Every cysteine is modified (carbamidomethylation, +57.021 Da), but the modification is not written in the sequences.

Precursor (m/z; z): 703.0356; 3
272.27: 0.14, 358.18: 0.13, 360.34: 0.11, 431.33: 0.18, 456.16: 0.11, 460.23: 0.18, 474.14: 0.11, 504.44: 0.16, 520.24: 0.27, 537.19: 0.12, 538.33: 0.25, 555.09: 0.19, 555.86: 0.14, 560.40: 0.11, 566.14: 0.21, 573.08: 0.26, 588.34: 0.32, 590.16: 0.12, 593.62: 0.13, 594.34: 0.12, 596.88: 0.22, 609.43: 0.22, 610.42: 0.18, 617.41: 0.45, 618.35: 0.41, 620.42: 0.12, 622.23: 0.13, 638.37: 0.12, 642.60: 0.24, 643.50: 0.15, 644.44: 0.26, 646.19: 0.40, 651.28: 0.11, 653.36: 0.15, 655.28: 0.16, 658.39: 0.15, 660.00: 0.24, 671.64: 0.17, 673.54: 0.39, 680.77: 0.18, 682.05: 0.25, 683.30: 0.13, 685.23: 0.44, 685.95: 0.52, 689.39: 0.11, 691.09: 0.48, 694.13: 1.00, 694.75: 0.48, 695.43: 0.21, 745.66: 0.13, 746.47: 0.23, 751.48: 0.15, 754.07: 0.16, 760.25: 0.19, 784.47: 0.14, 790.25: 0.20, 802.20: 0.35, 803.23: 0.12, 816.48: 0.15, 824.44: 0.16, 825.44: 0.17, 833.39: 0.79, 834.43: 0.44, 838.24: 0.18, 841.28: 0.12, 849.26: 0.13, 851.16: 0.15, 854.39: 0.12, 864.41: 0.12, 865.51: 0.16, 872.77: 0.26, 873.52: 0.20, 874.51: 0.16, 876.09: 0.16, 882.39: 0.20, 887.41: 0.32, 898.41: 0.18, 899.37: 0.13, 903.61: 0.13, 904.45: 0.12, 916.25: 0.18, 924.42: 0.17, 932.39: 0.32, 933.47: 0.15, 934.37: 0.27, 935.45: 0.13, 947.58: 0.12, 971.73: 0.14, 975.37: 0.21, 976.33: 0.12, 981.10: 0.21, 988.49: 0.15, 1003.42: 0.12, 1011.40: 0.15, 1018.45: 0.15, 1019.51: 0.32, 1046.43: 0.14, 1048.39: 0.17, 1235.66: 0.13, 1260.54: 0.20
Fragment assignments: y4 = 460.23, y5 = 588.34, y8 = 873.52, y9 = 988.49, y14(2+) = 745.66, y16(2+) = 876.09, b6 = 689.39, b8 = 903.61, b9 = 1018.45, b10(2+) = 560.40, b12(2+) = 653.36, b15(2+) = 824.44, b18(2+) = 981.10, y7-H2O = 784.47, y15(2+) or y7 = 802.20, b17(2+) or y17-H2O(2+) = 924.42
Proposed peptide: LKDFNATIDTDATIQAEIK, 99%
Modified residues: none
Elemental formula: C92H151N23O33
Error: +0.2 ppm
Matched intensity: 13%
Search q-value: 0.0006
Organism: Ceratopteris richardii
Neutral mass: 2106.085 Da

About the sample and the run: Organism: Ceratopteris richardii. Sample conditions: run type: fraction series; material: frond extract; extract: native extract, size exclusion chromatography. Protease: trypsin. Measured on Orbitrap Fusion. Fragment tolerance: 0.5 m/z.